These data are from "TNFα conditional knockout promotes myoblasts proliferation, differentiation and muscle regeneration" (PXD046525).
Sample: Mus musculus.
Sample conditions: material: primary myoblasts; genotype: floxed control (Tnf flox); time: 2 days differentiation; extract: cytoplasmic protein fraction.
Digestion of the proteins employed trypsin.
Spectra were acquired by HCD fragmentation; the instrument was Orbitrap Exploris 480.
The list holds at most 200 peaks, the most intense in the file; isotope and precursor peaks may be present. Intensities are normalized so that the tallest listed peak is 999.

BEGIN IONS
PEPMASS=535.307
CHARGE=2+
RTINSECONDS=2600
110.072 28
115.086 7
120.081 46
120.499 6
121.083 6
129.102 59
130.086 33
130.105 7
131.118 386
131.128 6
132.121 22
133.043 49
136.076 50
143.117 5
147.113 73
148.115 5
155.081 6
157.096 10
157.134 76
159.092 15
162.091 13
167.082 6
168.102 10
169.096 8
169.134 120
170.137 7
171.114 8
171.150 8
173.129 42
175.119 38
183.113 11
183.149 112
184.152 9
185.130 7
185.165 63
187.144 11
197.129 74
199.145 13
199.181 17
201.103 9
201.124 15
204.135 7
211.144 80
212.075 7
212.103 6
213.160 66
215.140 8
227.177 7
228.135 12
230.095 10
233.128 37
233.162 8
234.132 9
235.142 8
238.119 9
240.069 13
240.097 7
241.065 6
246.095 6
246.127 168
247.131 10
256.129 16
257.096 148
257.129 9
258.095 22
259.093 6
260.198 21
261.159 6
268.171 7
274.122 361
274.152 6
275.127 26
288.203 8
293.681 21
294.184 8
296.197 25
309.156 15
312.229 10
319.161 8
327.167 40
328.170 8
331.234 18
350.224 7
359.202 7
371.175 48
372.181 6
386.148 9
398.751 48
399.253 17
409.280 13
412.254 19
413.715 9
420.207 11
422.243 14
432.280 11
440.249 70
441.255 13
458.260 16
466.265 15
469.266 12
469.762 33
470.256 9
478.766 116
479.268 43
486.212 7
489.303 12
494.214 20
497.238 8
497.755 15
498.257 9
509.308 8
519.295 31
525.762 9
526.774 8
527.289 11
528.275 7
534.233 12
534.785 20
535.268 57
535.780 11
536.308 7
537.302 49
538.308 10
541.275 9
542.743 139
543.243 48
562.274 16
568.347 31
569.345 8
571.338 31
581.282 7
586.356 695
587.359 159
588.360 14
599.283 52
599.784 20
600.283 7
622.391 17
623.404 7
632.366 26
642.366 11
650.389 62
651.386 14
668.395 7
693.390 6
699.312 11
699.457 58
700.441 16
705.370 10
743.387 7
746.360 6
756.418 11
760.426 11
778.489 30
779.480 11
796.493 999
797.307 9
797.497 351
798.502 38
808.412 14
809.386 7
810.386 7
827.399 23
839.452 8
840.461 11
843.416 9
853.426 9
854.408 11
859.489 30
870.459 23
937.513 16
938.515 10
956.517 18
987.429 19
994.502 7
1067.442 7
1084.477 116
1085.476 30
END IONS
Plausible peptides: {"IC[+57.0215]PLPGTALK": "99%"}
Modifications: carbamidomethylation on C2; Formula: C48H84N12O13S; Backbone bonds with an ion: 9 of 9; Species: Mus musculus; Measured neutral mass: 1068.599 Da; Order not fixed by the main ion series: none
Fragment ions: 147.113 is y1, 260.198 is y2, 331.234 is y3, 432.280 is y4, 489.303 is y5, 586.356 is y6, 293.681 is y6++, 350.224 is y7++, 796.493 is y8, 398.751 is y8++, 956.517 is y9, 478.766 is y9++, 274.122 is b2, 371.175 is b3, 129.102 is y1-H2O, 130.086 is y1-NH3, 568.347 is y6-H2O, 778.489 is y8-H2O, 469.762 is y9-H2O++, 470.256 is y9-NH3++, 246.127 is a2, 155.081 is PG internal, 157.134 is AL-CO internal, 183.149 is PL-CO internal, 185.130 is AL internal, 211.144 is PL internal, 238.119 is PGT-H2O internal, 256.129 is PGT internal, 327.167 is PGTA internal, 440.249 is PGTAL internal, 466.265 is PLPGT internal, 537.302 is PLPGTA internal, 133.043 is immonium C(cam), 130.105 is y1-H2O isotope, 148.115 is y1 isotope, 184.152 is PL-CO internal isotope, 247.131 is a2 isotope, 275.127 is b2 isotope, 294.184 is y6++ isotope, 328.170 is PGTA internal isotope, 372.181 is b3 isotope, 399.253 is y8++ isotope, 441.255 is PGTAL internal isotope, 479.268 is y9++ isotope, 538.308 is PLPGTA internal isotope, 569.345 is y6-H2O isotope, 587.359 is y6 isotope, 588.360 is y6 2nd isotope, 797.497 is y8 isotope, 798.502 is y8 2nd isotope